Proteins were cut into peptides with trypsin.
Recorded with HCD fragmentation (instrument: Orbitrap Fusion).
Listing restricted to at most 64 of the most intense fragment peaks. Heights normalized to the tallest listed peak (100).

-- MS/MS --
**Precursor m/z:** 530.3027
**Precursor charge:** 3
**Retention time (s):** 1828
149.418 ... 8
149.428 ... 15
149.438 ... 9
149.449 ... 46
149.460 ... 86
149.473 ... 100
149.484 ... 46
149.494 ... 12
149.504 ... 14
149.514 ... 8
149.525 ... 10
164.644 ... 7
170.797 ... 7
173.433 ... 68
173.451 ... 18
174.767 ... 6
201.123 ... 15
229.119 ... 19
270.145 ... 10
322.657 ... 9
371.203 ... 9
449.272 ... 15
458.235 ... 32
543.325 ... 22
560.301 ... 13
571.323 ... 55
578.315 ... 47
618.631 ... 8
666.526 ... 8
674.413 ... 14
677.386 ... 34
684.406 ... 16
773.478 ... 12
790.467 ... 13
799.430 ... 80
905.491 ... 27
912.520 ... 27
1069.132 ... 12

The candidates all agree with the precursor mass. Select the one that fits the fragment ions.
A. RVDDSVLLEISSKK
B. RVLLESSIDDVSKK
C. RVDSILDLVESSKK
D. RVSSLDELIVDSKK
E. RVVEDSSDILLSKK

The peptide is RVDSILDLVESSKK (C). Looking at matched b and y ions, we get 2 for A, 0 for B, 11 for C, 1 for D and 0 for E.

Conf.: confident
Peak assignments: b3+ 371.203, y4+ 449.272, b4+ 458.235, a5+ 543.325, y5-H2O+ 560.301, b5+ 571.323, y5+ 578.315, y6+ 677.386, b6+ 684.406, y7+ 790.467, b7+ 799.430, y8+ 905.491, b8+ 912.520